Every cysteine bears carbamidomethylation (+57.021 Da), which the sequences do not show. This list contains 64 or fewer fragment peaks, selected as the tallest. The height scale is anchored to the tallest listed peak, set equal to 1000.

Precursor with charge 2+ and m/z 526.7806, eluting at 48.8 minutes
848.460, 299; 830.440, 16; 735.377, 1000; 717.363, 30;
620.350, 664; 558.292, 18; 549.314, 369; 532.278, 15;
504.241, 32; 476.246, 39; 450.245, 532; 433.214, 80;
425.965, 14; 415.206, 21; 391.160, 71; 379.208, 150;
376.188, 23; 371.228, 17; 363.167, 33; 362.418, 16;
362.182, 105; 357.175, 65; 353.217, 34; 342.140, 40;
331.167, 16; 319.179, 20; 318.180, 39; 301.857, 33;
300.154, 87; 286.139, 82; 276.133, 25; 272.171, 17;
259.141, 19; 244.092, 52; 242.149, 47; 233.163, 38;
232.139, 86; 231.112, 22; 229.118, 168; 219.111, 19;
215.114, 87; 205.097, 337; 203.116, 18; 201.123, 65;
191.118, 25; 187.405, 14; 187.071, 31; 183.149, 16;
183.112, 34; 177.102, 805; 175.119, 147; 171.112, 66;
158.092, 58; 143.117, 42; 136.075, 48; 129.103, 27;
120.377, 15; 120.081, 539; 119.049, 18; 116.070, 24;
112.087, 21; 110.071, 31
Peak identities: 175.119: y1 +R, 232.139: y2 +G, 379.208: y3 +F, 450.245: y4 +A, 549.314: y5 +V, 620.350: y6 +A, 735.377: y7 +D, 848.460: y8 +I, 205.097: b2 +GF, 318.180: b3 +I, 504.241: b5 +DA, 158.092: y1-17, 215.114: y2-17, 362.182: y3-17, 717.363: y7-18, 177.102: a2, 143.117: int(AV-28), 171.112: int(AV), 187.071: int(DA), 191.118: int(AF-28), 201.123: int(ID-28), 219.111: int(AF), 229.118: int(ID), 242.149: int(AVA), 276.133: int(AFG), 286.139: int(DAV), 300.154: int(IDA), 357.175: int(DAVA), 376.188: int(FID), 112.087: immonium R-17, 120.081: immonium F
Best candidate: GFIDAVAFGR (near certain)
PTMs: none
Elemental formula: C49H73N13O13
Calculated mass: 1051.5451 Da
Precursor mass error: +1.5 ppm
Share of listed intensity explained: 87%
Backbone bonds with an ion: 8 of 9
Stretches of unproven order: G1-F2

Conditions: Peptides were generated by digestion with trypsin. The mass spectrometer used was Q Exactive, with HCD as the fragmentation method.